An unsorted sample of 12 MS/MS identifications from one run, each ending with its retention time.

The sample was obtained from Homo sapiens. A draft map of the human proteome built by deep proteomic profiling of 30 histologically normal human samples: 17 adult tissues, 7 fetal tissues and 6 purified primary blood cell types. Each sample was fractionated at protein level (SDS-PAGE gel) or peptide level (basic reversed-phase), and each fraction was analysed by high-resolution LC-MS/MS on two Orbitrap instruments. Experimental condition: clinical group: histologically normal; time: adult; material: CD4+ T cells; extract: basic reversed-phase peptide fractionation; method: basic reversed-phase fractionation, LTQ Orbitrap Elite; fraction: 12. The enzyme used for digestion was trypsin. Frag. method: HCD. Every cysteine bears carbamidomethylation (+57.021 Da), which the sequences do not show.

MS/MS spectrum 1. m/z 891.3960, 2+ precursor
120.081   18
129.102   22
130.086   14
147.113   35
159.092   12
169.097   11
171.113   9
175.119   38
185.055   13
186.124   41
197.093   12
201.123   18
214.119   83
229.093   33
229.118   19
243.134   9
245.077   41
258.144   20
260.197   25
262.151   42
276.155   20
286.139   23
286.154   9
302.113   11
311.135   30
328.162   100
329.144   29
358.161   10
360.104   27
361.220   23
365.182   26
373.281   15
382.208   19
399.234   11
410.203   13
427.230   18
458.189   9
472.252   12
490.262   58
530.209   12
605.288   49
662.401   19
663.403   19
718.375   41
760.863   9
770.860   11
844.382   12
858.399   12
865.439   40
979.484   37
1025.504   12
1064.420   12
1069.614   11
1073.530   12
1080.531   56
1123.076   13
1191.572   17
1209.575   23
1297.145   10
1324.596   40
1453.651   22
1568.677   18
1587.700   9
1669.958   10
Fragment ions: {"175.12": "y1", "262.15": "y2", "361.22": "y3", "490.26": "y4", "605.29": "y5", "718.38": "y6", "865.44": "y7", "979.48": "y8", "1080.53": "y9", "1209.58": "y10", "1324.60": "y11", "1453.65": "y12", "1568.68": "y13", "214.12": "b2", "329.14": "b3", "458.19": "b4", "1064.42": "b9", "472.25": "y4-H2O", "1191.57": "y10-H2O", "311.14": "b3-H2O", "186.12": "a2", "201.12": "internal LD-CO", "229.12": "internal LD", "245.08": "internal DE", "358.16": "internal LDE", "360.10": "internal DED", "120.08": "imm. F"}
Best hit: (carb)-GLDEDETNFLDEVSR, 99%
RT: 68.7 min

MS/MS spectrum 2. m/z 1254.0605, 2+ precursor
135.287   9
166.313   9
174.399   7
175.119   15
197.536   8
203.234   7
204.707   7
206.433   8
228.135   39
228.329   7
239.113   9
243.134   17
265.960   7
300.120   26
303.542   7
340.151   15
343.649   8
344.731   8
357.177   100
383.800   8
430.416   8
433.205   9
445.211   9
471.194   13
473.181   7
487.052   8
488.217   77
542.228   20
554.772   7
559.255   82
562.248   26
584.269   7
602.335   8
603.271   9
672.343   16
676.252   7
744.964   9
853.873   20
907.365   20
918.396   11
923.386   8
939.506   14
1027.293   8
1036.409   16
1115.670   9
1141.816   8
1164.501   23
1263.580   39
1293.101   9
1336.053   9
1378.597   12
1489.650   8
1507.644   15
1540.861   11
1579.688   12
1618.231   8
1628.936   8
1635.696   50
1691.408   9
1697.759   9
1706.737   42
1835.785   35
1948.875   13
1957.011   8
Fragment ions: {"175.12": "y1", "433.21": "y3", "562.25": "y4", "907.37": "y7", "1036.41": "y8", "1164.50": "y9", "1263.58": "y10", "1378.60": "y11", "1507.64": "y12", "1635.70": "y14", "1706.74": "y15", "853.87": "y15^2", "1835.79": "y16", "918.40": "y16^2", "1948.88": "y17", "228.14": "b2", "357.18": "b3", "488.22": "b4", "559.26": "b5", "672.34": "b6", "243.13": "internal LE", "445.21": "internal LEMA"}
Best hit: (carb)-ALEMAIEAGAEDVKETEDEEER, 99%
RT: 77.9 min

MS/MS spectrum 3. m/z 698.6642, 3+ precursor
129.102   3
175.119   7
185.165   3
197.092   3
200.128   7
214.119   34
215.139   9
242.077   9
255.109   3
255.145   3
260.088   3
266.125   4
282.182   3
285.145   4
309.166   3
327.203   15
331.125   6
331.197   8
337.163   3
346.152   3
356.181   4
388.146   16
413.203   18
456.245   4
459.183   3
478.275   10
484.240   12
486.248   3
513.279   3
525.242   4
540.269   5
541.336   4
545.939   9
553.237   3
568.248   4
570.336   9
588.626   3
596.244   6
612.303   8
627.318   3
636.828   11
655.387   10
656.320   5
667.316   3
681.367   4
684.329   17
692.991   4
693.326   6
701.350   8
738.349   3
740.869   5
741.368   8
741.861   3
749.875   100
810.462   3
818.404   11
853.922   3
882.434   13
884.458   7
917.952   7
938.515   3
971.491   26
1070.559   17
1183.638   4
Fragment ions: {"175.12": "y1", "570.34": "y5", "478.28": "y9^2", "636.83": "y12^2", "701.35": "y13^2", "749.88": "y14^2", "818.40": "y15^2", "853.92": "y16^2", "882.43": "y17^2", "588.63": "y17^3", "917.95": "y18^2", "612.30": "y18^3", "260.09": "b2", "331.13": "b3", "388.15": "b4", "459.18": "b5", "596.24": "b6", "810.46": "y7-NH3", "938.52": "y9-NH3", "740.87": "y14-H2O^2", "741.37": "y14-NH3^2", "242.08": "b2-H2O", "568.25": "a6", "692.99": "precursor-NH3^3", "266.13": "internal GAH", "337.16": "internal AGAH", "693.33": "precursor-NH3^3 13C"}
Best hit: (carb)-SEAGAHPEGMEGATRPGLQR, 99%
RT: 26.3 min

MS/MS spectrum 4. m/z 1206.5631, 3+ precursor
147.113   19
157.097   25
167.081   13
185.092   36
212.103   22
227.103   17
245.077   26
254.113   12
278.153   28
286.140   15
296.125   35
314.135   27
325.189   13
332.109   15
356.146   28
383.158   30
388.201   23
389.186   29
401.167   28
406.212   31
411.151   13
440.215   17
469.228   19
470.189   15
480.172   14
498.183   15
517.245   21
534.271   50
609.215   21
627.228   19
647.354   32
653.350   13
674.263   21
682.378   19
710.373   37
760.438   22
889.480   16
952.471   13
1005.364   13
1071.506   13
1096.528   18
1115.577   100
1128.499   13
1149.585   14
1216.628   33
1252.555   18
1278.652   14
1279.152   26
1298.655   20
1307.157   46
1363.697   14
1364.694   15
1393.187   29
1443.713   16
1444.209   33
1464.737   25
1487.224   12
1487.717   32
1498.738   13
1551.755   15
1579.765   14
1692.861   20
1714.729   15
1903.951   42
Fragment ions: {"147.11": "y1", "278.15": "y2", "406.21": "y3", "534.27": "y4", "647.35": "y5", "760.44": "y6", "889.48": "y7", "1115.58": "y9", "1216.63": "y10", "1363.70": "y11", "1464.74": "y12", "1579.77": "y13", "1692.86": "y14", "1903.95": "y16", "952.47": "y16^2", "1278.65": "y22^2", "1307.16": "y23^2", "1393.19": "y25^2", "1443.71": "y26^2", "1487.22": "y27^2", "1551.76": "y28^2", "245.08": "b2", "332.11": "b3", "1005.36": "b10", "1714.73": "b17", "388.20": "y3-H2O", "389.19": "y3-NH3", "517.25": "y4-NH3", "1298.66": "y23-NH3^2", "411.15": "b4-H2O", "498.18": "b5-H2O", "627.23": "b6-H2O", "157.10": "internal SP-CO", "167.08": "internal SP-H2O", "185.09": "internal SP", "212.10": "internal PN", "227.10": "internal PE", "296.13": "internal PSE-H2O", "314.14": "internal PSE", "325.19": "internal PNL", "356.15": "internal PEE", "401.17": "internal SPSE", "440.22": "internal PNLD", "469.23": "internal PEEL", "653.35": "internal PPHLAH", "710.37": "internal PEELLQ", "1279.15": "y22^2 13C", "1364.69": "y11 13C", "1444.21": "y26^2 13C", "1487.72": "y27^2 13C"}
Best hit: EDSPSESTGN(deam)GPPHLAHPNLDTFTPEELLQQMK, 99%
RT: 64.8 min

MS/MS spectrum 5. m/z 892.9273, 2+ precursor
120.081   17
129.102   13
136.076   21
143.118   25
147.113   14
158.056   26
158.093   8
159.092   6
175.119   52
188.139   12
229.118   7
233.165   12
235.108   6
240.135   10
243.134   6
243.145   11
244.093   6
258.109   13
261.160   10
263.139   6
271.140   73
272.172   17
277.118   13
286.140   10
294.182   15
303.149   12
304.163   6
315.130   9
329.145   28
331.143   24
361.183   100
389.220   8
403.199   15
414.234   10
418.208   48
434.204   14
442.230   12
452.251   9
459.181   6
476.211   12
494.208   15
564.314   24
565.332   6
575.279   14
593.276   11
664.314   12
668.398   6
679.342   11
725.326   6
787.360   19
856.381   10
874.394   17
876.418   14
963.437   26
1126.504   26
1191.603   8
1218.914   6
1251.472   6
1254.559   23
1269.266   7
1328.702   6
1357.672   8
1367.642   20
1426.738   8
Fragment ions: {"175.12": "y1", "304.16": "y2", "361.18": "y3", "476.21": "y4", "575.28": "y5", "963.44": "y9", "1126.50": "y10", "1254.56": "y11", "1367.64": "y12", "158.06": "b1", "271.14": "b2", "418.21": "b3", "158.09": "y1-NH3", "459.18": "y4-NH3", "787.36": "y7-H2O", "874.39": "y8-H2O", "876.42": "b7-NH3", "243.15": "a2", "229.12": "internal EV", "233.17": "internal IF-CO", "235.11": "internal YA", "261.16": "internal IF", "389.22": "internal FLQ", "120.08": "imm. F", "136.08": "imm. Y"}
Best hit: (carb)-NIFLQYASTEVDGER, 99%
RT: 73.0 min

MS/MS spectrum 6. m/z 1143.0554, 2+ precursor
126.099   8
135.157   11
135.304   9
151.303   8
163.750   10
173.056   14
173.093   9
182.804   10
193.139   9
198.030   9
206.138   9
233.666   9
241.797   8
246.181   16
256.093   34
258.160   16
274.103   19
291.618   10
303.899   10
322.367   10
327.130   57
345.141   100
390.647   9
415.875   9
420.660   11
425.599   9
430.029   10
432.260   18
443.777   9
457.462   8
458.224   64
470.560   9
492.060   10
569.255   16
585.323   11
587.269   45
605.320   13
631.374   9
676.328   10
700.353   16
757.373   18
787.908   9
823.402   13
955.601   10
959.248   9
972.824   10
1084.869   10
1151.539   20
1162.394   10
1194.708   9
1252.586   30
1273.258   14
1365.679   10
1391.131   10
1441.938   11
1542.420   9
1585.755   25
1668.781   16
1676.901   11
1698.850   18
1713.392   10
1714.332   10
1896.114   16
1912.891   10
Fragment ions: {"246.18": "y2", "432.26": "y3", "676.33": "y5", "823.40": "y6", "1151.54": "y9", "1252.59": "y10", "1365.68": "y11", "1585.76": "y13", "1698.85": "y14", "173.06": "b1", "274.10": "b2", "345.14": "b3", "458.22": "b4", "587.27": "b5", "700.35": "b6", "757.37": "b7", "256.09": "b2-H2O", "327.13": "b3-H2O", "569.26": "b5-H2O", "173.09": "internal TA"}
Best hit: (carb)-ETAIELGYLTAEQFDEWVK, 99%
RT: 81.8 min

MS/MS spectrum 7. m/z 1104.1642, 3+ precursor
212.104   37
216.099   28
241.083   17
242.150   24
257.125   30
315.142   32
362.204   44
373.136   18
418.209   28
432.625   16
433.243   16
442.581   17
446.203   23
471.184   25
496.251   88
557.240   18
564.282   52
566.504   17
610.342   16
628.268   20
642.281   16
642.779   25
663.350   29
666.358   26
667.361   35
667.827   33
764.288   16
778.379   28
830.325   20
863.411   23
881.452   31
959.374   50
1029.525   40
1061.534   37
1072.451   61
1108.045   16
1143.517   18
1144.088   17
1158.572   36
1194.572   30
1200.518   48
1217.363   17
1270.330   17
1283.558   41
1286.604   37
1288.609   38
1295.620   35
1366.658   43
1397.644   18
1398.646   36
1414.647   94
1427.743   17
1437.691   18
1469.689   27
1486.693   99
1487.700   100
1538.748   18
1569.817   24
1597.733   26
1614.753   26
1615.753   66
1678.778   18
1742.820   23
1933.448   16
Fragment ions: {"362.20": "y3", "433.24": "y4", "564.28": "y5", "663.35": "y6", "778.38": "y7", "1194.57": "y11", "1295.62": "y12", "1366.66": "y13", "1437.69": "y14", "315.14": "b2", "628.27": "b5", "830.33": "b7", "959.37": "b8", "1072.45": "b9", "1200.52": "b10", "1414.65": "b12", "471.18": "b8-H2O^2", "1283.56": "b11-H2O", "642.28": "b11-H2O^2", "642.78": "b11-NH3^2", "373.14": "internal QED"}
Best hit: (carb)-DRPSESDELQTIQEDSAATSESLDVMASQK, 99%
RT: 64.9 min

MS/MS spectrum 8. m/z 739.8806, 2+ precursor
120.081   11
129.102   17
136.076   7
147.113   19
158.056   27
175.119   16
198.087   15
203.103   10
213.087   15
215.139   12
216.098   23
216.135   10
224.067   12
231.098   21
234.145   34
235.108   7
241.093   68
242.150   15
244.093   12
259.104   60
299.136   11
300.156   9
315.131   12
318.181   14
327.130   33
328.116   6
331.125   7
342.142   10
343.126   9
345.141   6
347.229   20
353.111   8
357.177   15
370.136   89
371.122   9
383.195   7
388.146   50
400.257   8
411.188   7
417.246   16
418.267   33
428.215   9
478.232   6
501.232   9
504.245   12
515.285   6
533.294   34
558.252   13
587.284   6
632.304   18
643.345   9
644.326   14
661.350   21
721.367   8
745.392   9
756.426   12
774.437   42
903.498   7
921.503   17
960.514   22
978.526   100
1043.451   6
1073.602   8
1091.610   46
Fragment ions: {"147.11": "y1", "234.15": "y2", "347.23": "y3", "418.27": "y4", "533.29": "y5", "661.35": "y6", "774.44": "y7", "921.50": "y8", "978.53": "y9", "1091.61": "y10", "158.06": "b1", "259.10": "b2", "388.15": "b3", "501.23": "b4", "558.25": "b5", "129.10": "y1-H2O", "216.14": "y2-H2O", "400.26": "y4-H2O", "515.29": "y5-H2O", "643.35": "y6-H2O", "644.33": "y6-NH3", "756.43": "y7-H2O", "903.50": "y8-H2O", "960.51": "y9-H2O", "1073.60": "y10-H2O", "241.09": "b2-H2O", "370.14": "b3-H2O", "371.12": "b3-NH3", "203.10": "internal TE-CO", "213.09": "internal TE-H2O", "216.10": "internal QD-CO", "231.10": "internal TE", "242.15": "internal LQ", "244.09": "internal QD", "300.16": "internal EIG", "315.13": "internal QDA", "318.18": "internal IGF", "357.18": "internal LQD", "428.22": "internal LQDA", "504.25": "internal FLQD", "120.08": "imm. F"}
Best hit: (carb)-NTEIGFLQDALSK, 99%
RT: 71.1 min

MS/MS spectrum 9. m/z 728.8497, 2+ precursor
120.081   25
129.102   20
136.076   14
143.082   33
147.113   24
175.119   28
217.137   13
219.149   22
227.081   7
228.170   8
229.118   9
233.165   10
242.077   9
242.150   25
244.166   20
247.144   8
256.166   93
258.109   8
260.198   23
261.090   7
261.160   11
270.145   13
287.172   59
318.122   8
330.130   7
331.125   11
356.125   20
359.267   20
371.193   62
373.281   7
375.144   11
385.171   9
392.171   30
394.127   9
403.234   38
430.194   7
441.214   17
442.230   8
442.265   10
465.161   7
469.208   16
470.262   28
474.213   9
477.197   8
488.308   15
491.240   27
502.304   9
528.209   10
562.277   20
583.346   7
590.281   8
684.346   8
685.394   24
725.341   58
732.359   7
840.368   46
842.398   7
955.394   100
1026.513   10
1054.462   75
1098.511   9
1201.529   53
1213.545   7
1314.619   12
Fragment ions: {"175.12": "y1", "392.17": "y3", "491.24": "y4", "562.28": "y5", "725.34": "y6", "840.37": "y7", "955.39": "y8", "1054.46": "y9", "1201.53": "y10", "1314.62": "y11", "143.08": "b1", "256.17": "b2", "403.23": "b3", "502.30": "b4", "732.36": "b6", "318.12": "y2-NH3", "375.14": "y3-NH3", "474.21": "y4-NH3", "228.17": "a2", "219.15": "internal FV-CO", "233.17": "internal IF-CO", "247.14": "internal FV", "261.16": "internal IF", "330.13": "internal VDD", "394.13": "internal DDY", "465.16": "internal DDYA", "477.20": "internal FVDD", "120.08": "imm. F", "136.08": "imm. Y"}
Best hit: (carb)-VIFVDDYAVGCR, 99%
RT: 71.0 min

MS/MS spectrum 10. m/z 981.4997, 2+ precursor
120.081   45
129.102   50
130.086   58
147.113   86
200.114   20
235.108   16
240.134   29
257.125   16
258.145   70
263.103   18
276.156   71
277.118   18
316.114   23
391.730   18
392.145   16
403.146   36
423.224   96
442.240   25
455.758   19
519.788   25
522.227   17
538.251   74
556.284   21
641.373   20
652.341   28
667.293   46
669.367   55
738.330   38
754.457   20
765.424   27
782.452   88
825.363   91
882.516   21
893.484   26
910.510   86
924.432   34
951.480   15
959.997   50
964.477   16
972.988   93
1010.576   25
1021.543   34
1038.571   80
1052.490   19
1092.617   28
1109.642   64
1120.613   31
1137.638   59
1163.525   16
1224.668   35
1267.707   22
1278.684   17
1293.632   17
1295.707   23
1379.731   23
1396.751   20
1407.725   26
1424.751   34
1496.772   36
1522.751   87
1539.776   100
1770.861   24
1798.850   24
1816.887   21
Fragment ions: {"147.11": "y1", "276.16": "y2", "423.22": "y3", "538.25": "y4", "667.29": "y5", "738.33": "y6", "825.36": "y7", "924.43": "y8", "1052.49": "y9", "1293.63": "y11", "200.11": "b1", "442.24": "b3", "556.28": "b4", "669.37": "b5", "782.45": "b6", "910.51": "b7", "1038.57": "b8", "519.79": "b8^2", "1137.64": "b9", "1224.67": "b10", "1295.71": "b11", "1424.75": "b12", "1539.78": "b13", "129.10": "y1-H2O", "130.09": "y1-NH3", "258.15": "y2-H2O", "1163.53": "y10-NH3", "652.34": "b5-NH3", "765.42": "b6-NH3", "893.48": "b7-NH3", "1021.54": "b8-NH3", "1120.61": "b9-NH3", "1278.68": "b11-NH3", "1407.73": "b12-NH3", "1522.75": "b13-NH3", "1798.85": "b15-NH3", "641.37": "a5", "754.46": "a6", "882.52": "a7", "1010.58": "a8", "1109.64": "a9", "1267.71": "a11", "1396.75": "a12", "972.99": "precursor-NH3^2", "235.11": "internal DF-CO", "257.13": "internal QQ", "263.10": "internal DF", "277.12": "internal FE", "316.11": "internal AED", "392.15": "internal EDF", "403.15": "internal SAED", "120.08": "imm. F"}
Best hit: (carb)-RLENLLQQVSAEDFEK, 99%
RT: 70.1 min

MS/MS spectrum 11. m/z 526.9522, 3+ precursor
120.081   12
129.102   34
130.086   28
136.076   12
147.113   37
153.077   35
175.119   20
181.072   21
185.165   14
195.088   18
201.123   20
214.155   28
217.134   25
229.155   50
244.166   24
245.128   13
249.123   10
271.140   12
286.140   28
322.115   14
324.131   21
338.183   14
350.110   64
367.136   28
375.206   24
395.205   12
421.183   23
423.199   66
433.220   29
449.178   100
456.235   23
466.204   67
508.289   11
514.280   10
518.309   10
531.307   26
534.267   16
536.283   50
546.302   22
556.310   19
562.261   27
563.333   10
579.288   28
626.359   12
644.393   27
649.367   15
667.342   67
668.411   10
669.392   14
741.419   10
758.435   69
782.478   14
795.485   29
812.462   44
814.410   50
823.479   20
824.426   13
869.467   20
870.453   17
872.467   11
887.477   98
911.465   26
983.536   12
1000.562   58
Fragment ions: {"147.11": "y1", "375.21": "y3", "531.31": "y4", "644.39": "y5", "758.44": "y6", "887.48": "y7", "1000.56": "y8", "181.07": "b1", "367.14": "b3", "466.20": "b4", "579.29": "b5", "129.10": "y1-H2O", "130.09": "y1-NH3", "514.28": "y4-NH3", "869.47": "y7-H2O", "870.45": "y7-NH3", "983.54": "y8-NH3", "153.08": "a1", "286.14": "internal GEV"}
Best hit: (carb)-HGEVILENIRPMK, 99%
RT: 50.5 min

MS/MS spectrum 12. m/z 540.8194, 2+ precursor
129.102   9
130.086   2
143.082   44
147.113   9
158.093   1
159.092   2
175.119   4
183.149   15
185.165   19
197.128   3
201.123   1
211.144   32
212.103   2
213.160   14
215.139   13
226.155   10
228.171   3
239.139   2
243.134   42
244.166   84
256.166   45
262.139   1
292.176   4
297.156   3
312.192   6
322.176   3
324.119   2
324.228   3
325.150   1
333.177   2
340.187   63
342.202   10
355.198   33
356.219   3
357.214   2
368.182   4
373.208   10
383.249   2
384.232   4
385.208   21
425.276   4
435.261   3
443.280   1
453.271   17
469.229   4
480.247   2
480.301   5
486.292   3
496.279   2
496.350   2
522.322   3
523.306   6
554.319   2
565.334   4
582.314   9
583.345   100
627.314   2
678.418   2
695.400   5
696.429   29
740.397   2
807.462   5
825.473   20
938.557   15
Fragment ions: {"147.11": "y1", "244.17": "y2", "373.21": "y3", "486.29": "y4", "583.35": "y5", "292.18": "y5^2", "696.43": "y6", "825.47": "y7", "938.56": "y8", "143.08": "b1", "256.17": "b2", "385.21": "b3", "129.10": "y1-H2O", "130.09": "y1-NH3", "226.16": "y2-H2O", "355.20": "y3-H2O", "565.33": "y5-H2O", "678.42": "y6-H2O", "807.46": "y7-H2O", "228.17": "a2", "357.21": "a3", "183.15": "internal IP-CO", "211.14": "internal IP", "215.14": "internal LE-CO", "243.13": "internal LE", "322.18": "internal EIP-H2O", "324.23": "internal IPL", "340.19": "internal EIP", "356.22": "internal LEI", "453.27": "internal LEIP"}
Best hit: (carb)-VLEIPLEPK, 99%
RT: 67.7 min